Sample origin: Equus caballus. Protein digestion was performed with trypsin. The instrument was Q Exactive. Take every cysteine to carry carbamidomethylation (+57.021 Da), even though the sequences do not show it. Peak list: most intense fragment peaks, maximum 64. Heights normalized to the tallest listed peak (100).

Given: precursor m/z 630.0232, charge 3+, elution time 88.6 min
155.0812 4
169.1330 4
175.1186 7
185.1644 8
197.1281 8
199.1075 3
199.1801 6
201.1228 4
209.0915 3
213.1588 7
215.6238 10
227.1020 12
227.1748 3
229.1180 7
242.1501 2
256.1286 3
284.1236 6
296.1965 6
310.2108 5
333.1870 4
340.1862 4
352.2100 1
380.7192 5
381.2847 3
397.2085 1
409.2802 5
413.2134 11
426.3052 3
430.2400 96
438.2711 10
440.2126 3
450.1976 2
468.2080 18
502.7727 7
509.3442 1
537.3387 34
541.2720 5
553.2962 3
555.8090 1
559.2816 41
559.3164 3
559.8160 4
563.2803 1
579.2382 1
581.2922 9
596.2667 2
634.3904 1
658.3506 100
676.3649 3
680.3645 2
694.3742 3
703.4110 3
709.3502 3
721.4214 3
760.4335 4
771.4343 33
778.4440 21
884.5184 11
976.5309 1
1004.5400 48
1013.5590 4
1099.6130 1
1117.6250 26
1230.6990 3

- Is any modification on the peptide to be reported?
  No modifications to list.

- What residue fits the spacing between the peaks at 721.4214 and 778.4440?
  The step is 57.0226; glycine (G) has residue mass 57.0215 and matches it.

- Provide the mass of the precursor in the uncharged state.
  From (m/z − 1.00728) × 3 we get 1887.048 Da.

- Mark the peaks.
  {"y1": 175.1186, "y3": 333.1870, "y4": 430.2400, "y4^2": 215.6238, "y5": 559.2816, "y6": 658.3506, "y7": 771.4343, "y8": 884.5184, "y9": 1013.5590, "y10^2": 555.8090, "y13^2": 676.3649, "b2": 197.1281, "b3": 296.1965, "b4": 409.2802, "b5": 537.3387, "b6": 634.3904, "b7": 721.4214, "b8": 778.4440, "b10": 1004.5400, "b11": 1117.6250, "b12": 1230.6990, "y4-17": 413.2134, "y5-18": 541.2720, "b7-18": 703.4110, "b8-18": 760.4335, "b11-18": 1099.6130, "a2": 169.1330, "a4": 381.2847, "a5": 509.3442, "int. GP": 155.0812, "int. VI-28": 185.1644, "int. PE-28": 199.1075, "int. LI-28": 199.1801, "int. VE-28": 201.1228, "int. PE-18": 209.0915, "int. VI": 213.1588, "int. PE": 227.1020, "int. LI": 227.1748, "int. VE": 229.1180, "int. IQ": 242.1501, "int. PGT": 256.1286, "int. GPE": 284.1236, "int. PVI": 310.2108, "int. PEL": 340.1862, "int. GPEL": 397.2085, "int. PVIQ": 438.2711, "int. PSGPE": 468.2080, "int. PSGPEL": 581.2922}

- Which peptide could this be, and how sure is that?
  1) VPVIQPSGPELIVEPGTR (0.98)

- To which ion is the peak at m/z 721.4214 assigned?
  m/z 721.4214: b7, the first 7 residues (VPVIQPS), charge 1+.